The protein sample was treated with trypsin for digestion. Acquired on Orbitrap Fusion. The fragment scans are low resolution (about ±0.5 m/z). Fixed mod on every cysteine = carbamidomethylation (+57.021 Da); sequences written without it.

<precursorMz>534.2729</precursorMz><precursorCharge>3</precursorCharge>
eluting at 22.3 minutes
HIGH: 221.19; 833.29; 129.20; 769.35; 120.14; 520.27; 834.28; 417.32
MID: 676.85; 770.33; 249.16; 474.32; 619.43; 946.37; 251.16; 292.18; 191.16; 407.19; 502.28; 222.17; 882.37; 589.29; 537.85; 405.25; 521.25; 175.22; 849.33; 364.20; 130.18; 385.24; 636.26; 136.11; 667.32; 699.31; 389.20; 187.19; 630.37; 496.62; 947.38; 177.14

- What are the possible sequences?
  1) TFDYKIPM[Oxidation]DSVLR, 99%

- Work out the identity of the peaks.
  y1 +R 175.22
y4 +SVL 474.32
y5 +D 589.29
y7 +PM[Oxidation] 833.29
y7²⁺ 417.32
y8 +I 946.37
y9²⁺ +K 537.85
y10²⁺ +Y 619.43
y11²⁺ +D 676.85
b2 +TF 249.16
b3 +D 364.20
a2 221.19
immonium F 120.14
immonium Y 136.11
y7 iso1 834.28
y8 iso1 947.38

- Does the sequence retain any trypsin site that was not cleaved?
  Total missed: 1 (after K5).